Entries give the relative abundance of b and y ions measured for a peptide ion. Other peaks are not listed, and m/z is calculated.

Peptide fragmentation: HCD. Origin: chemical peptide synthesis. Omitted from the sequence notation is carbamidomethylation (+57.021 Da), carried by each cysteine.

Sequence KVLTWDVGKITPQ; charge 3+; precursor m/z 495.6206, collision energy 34
147.076=34.01 y1
228.171=7.00 b2
244.129=100.00 y2
314.694=3.00 b5 2+
341.255=18.01 b3
345.177=18.01 y3
371.727=2.00 y7 2+
442.302=20.00 b4
458.261=2.00 y4
570.842=4.00 b10 2+
586.356=5.00 y5
621.366=8.00 b11 2+
628.382=9.00 b5
643.377=49.00 y6
742.446=11.00 y7
743.409=56.01 b6
842.477=6.00 b7
857.473=5.00 y8
899.499=3.00 b8
1027.594=4.00 b9

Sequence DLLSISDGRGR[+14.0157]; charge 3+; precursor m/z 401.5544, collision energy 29
189.135=2.00 y1
229.118=17.00 b2
230.143=28.00 y4 2+
246.156=1.00 y2
287.656=2.00 y5 2+
331.172=7.00 y6 2+
342.202=1.00 b3
387.714=14.00 y7 2+
431.230=85.99 y8 2+
459.279=2.00 y4
487.773=100.00 y9 2+
661.338=2.00 y6

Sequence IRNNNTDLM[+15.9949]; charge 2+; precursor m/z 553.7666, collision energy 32
166.053=60.01 y1
270.192=3.00 b2
279.137=18.01 y2
306.664=2.00 b5 2+
357.188=2.00 b6 2+
384.235=2.00 b3
394.164=1.00 y3
414.702=2.00 b7 2+
498.278=4.00 b4
612.321=10.00 b5
713.369=6.00 b6
828.396=100.00 b7
941.480=25.00 b8

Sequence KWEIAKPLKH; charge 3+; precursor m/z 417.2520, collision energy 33
156.077=100.00 y1
247.658=28.16 y4 2+
284.172=12.68 y2
311.705=1.41 y5 2+
315.182=2.82 b2
397.256=7.04 y3
403.766=1.41 y7 2+
444.224=5.64 b3
468.287=1.41 y8 2+
494.309=26.75 y4
557.308=2.82 b4
561.327=2.82 y9 2+
622.404=2.82 y5
628.345=4.23 b5
693.441=2.82 y6
806.525=2.82 y7